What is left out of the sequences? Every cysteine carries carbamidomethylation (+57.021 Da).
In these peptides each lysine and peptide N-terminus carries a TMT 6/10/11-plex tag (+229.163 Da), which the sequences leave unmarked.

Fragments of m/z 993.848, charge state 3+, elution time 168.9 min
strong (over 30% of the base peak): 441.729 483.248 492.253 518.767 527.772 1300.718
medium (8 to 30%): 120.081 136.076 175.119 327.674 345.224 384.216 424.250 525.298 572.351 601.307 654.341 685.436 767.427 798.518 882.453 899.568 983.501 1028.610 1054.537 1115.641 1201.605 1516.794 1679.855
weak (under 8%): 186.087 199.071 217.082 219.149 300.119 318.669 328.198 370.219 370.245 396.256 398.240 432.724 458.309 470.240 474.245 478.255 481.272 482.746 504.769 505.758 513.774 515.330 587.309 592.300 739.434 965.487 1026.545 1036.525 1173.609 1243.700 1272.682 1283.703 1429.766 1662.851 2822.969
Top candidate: GHTEIDTAFVYSEGQSETILGGLGLR, 99%
Molecular formula: C128[13C]4H208N33[15N]O44
Theoretical neutral mass: 2978.5188 Da
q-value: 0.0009
Protein: Aldo-keto reductase family 7 member A3 (AKR7A3, O95154)
Order not shown by the fragments: G1-H2, G24-L25
Assignments: imm(F) (120.081) | imm(Y) (136.076) | y1 (175.119) | internal-GQ (186.087) | internal-DT-H2O (199.071) | internal-DT (217.082) | b4-H2O^2 (318.669) | b4^2 (327.674) | y3-NH3 (328.198) | y3 (345.224) | b5^2 (384.216) | a2 (396.256) | b2 (424.250) | b6-H2O^2 (432.724) | b6^2 (441.729) | y4 (458.309) | b7-H2O^2 (483.248) | b7^2 (492.253) | y5 (515.330) | b8-H2O^2 (518.767) | b3 (525.298) | b8^2 (527.772) | y6 (572.351) | b9-H2O^2 (592.300) | b9^2 (601.307) | b4 (654.341) | y7 (685.436) | a5 (739.434) | b5 (767.427) | y8 (798.518) | b6 (882.453) | y9 (899.568) | b7-H2O (965.487) | b7 (983.501) | a8 (1026.545) | y10 (1028.610) | b8-H2O (1036.525) | b8 (1054.537) | y11 (1115.641) | a9 (1173.609) | b9 (1201.605) | y12 (1243.700) | y13-NH3 (1283.703) | y13 (1300.718) | y14 (1429.766) | y15 (1516.794) | y16 (1679.855)

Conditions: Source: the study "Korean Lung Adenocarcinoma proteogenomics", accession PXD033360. The specimen is from Homo sapiens. Experimental condition: material: lung tissue; clinical group: never-smoker lung adenocarcinoma without EGFR or ALK alteration; extract: tryptic peptides, high-pH reversed-phase fraction, global proteome; fraction: 12. Protease: trypsin. Acquisition details: instrument Q Exactive, fragmentation HCD.